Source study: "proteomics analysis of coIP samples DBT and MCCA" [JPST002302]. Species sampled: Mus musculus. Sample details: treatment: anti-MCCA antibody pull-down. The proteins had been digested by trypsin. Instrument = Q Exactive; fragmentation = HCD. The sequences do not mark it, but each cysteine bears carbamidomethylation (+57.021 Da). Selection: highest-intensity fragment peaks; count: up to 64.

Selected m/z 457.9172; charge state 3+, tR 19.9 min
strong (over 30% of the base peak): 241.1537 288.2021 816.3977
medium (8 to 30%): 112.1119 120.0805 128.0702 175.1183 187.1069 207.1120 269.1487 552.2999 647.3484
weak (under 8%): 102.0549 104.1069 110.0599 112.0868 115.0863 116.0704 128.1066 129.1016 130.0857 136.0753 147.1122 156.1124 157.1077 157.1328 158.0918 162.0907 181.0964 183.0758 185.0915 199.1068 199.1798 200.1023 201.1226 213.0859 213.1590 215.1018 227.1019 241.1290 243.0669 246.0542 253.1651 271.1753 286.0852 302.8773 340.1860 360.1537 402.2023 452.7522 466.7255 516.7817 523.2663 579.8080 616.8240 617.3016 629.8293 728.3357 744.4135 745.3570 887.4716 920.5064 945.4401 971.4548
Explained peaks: 175.12 y1+ +R | 288.20 y2+ +I | 647.35 y5+ +PFD | 452.75 y7++ +TR | 516.78 y8++ +Q | 552.30 y9++ +A | 616.82 y10++ +E | 269.15 b2+ +[Delta:H(2)C(2)]-LE | 340.19 b3+ +A | 157.11 y1-H2O+ | 158.09 y1-NH3+ | 271.18 y2-NH3+ | 887.47 y7-NH3+ | 112.11 a1+ | 241.15 a2+ | 200.10 int(AQ) | 360.15 int(PFD) | 102.05 immonium E | 112.09 immonium R-NH3 | 120.08 immonium F
Shortlist:
1. [Delta:H(2)C(2)]-LEAQTRPFDIR (80%)
2. something unlisted (20%)
Measured neutral mass: 1370.730 Da